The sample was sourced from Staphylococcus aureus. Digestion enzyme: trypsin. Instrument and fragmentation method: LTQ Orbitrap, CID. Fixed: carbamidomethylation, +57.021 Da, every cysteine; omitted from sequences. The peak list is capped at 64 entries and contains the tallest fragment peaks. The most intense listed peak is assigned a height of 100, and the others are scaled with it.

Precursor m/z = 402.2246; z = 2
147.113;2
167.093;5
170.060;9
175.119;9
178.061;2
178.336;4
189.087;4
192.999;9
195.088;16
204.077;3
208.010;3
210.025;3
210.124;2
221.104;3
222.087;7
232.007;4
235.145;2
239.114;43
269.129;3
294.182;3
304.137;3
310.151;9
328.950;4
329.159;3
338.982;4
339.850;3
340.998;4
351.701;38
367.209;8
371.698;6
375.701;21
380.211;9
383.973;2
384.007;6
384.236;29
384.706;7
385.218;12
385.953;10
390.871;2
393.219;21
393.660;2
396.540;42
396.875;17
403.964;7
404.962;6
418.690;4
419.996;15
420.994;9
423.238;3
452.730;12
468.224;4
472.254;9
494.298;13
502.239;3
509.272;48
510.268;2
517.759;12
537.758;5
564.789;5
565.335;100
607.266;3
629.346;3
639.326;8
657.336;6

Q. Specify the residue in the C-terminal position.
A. That is lysine (K).

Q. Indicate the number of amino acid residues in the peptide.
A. It has 7 residues.

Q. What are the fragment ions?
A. 147.113 is y1 +K; 294.182 is y2 +F; 494.298 is y4 +IS; 565.335 is y5 +A; 351.701 is y6^2 +H; 239.114 is b2 +TH; 310.151 is b3 +A; 423.238 is b4 +I; 510.268 is b5 +S; 657.336 is b6 +F; 221.104 is b2-18; 639.326 is b6-18; 629.346 is a6; 393.219 is precursor-18^2

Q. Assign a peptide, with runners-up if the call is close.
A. THAISFK
Confidence in the match: almost certain

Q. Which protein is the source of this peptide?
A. Pyruvate carboxylase (pycA, A0A0H3JRU9), residues 400 to 406.